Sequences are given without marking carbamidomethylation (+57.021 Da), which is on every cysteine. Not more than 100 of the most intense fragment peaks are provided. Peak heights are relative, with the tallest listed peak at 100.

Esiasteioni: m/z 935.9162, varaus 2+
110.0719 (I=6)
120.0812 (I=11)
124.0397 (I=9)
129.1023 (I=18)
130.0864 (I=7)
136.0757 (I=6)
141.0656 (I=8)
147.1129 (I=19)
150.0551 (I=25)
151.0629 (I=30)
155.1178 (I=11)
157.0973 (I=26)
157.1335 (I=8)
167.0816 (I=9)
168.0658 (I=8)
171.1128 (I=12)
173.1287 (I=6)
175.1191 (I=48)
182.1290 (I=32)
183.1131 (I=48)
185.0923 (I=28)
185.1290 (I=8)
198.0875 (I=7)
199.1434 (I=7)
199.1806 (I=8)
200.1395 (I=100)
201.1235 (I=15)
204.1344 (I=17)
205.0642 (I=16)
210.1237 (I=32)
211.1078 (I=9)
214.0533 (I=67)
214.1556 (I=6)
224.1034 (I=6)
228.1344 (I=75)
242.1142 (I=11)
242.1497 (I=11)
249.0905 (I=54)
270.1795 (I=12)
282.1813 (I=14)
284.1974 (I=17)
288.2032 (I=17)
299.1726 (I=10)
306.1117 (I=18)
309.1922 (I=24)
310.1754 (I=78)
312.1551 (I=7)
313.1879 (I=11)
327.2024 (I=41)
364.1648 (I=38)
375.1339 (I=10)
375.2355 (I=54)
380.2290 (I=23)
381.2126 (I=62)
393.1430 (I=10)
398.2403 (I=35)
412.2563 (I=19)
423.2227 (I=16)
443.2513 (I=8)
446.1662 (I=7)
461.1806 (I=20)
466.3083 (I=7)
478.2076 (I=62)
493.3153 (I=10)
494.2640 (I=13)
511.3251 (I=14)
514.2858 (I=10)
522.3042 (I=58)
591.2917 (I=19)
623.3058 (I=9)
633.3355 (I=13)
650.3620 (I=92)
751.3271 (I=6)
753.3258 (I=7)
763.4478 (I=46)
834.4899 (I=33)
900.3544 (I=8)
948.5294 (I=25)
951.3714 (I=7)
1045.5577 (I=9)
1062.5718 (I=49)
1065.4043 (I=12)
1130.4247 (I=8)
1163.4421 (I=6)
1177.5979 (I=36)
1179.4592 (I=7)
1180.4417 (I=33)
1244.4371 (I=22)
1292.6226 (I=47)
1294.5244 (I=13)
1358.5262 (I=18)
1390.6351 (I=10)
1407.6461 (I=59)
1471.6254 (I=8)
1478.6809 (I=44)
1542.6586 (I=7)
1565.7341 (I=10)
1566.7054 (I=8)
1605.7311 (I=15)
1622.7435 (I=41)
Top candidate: TM(ox)GSADDDNNAIQFSLR
Probability: 99%
Mods: oxidation on M2
Molecular formula: C75H119N23O31S
Error: +0.8 ppm
Intensity explained: 37%
Cleavages seen: 15 of 16
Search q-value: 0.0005
Observed mass: 1869.818 Da
Fragment annotation: 120.0812 immonium F, 175.1191 y1, 185.0923 b2-CH4SO, 242.1142 b3-CH4SO, 249.0905 b2, 288.2032 y2, 299.1726 int. NAI, 306.1117 b3, 313.1879 int. AIQ, 375.1339 b4-H2O, 375.2355 y3, 393.1430 b4, 446.1662 b5-H2O, 522.3042 y4, 633.3355 y5-NH3, 650.3620 y5, 763.4478 y6, 834.4899 y7, 948.5294 y8, 1062.5718 y9, 1177.5979 y10, 1292.6226 y11, 1390.6351 y12-NH3, 1407.6461 y12, 1478.6809 y13, 1565.7341 y14, 1622.7435 y15

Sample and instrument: The study covers Spodoptera frugiperda and Trichoplusia ni. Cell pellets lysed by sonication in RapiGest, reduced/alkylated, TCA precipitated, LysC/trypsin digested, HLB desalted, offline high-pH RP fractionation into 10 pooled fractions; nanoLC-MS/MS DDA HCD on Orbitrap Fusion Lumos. The sample: strain: Sf21; material: cells; extract: tryptic peptides, high pH reversed-phase prefractionated; method: MaxQuant Andromeda peak list, HCD FTMS. Digestion enzyme: trypsin. The software merged each recognised isotope cluster into one peak at charge 1.